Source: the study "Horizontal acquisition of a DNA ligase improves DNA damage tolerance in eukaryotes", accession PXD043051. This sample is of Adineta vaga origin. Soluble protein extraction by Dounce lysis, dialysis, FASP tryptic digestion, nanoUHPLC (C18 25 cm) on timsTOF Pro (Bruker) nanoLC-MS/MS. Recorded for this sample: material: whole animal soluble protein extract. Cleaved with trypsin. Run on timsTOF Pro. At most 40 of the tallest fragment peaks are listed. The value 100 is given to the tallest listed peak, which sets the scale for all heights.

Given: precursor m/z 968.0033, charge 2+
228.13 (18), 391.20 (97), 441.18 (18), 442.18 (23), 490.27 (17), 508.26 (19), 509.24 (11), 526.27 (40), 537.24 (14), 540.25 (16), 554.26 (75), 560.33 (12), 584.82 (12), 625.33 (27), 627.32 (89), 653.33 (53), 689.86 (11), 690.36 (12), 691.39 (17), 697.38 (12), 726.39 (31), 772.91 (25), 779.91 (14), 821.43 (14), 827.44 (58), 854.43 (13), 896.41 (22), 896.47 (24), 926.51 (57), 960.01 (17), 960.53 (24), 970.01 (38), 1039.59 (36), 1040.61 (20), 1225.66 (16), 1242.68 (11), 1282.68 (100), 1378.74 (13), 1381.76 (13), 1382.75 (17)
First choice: INYYVGGEIVTVSHLDR, near certain, 99%
Formula: C87H135N23O27 | Matched intensity: 73% | Cleavages seen: 11 of 16 | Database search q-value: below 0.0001
Explained peaks:
  228.13 b2
  391.20 b3
  526.27 a4
  537.24 b4-NH3
  540.25 int(NYYV)
  554.26 b4
  584.82 y10++
  625.33 a5
  627.32 y5
  653.33 b5
  691.39 y13++
  726.39 y6
  772.91 y14++
  827.44 y7
  854.43 y15++
  896.41 b8
  926.51 y8
  1039.59 y9
  1225.66 y11
  1282.68 y12
  1381.76 y13
  1382.75 y13 13C